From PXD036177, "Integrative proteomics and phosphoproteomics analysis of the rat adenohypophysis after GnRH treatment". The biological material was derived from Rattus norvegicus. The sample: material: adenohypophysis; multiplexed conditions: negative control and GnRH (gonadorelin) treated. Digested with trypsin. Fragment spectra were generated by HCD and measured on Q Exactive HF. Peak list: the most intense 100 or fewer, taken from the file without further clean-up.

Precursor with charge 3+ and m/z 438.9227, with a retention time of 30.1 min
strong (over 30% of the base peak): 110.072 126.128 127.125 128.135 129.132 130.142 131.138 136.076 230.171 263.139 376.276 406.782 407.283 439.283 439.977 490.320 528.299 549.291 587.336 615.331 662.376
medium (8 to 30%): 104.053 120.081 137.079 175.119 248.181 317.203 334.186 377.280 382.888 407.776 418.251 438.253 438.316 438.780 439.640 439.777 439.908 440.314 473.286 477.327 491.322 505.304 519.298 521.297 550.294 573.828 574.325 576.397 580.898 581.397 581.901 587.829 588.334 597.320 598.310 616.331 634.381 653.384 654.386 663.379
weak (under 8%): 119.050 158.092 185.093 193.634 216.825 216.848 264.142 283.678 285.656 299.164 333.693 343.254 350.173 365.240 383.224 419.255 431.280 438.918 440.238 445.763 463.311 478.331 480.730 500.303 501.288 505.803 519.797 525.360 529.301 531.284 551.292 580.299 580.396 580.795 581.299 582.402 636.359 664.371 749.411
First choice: [TMT6plex]-STMLYNK[TMT6plex]
Probability correct: 0.99
Elemental formula: C53[13C]8H101N11[15N]2O16S | Monoisotopic mass: 1313.7419 Da | Precursor error: +3.3 ppm | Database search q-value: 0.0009 | Species: Rattus norvegicus | Neutral mass: 1313.746 Da | Order taken from the database: none
Peak assignments: immonium M 104.053; reporter 126.128; reporter 127.125; reporter 128.135; reporter 129.132; reporter 130.142; reporter 131.138; immonium Y 136.076; immonium Y iso1 137.079; whole tag 230.171; b1 317.203; y1 376.276; y1 iso1 377.280; b2 418.251; b2 iso1 419.255; y2 490.320; y2 iso1 491.322; a3 521.297; b3-H2O 531.284; b3 549.291; b3 iso1 550.294; b3 iso2 551.292; a4 634.381; y3-NH3 636.359; y3 653.384; y3 iso1 654.386; b4 662.376; b4 iso1 663.379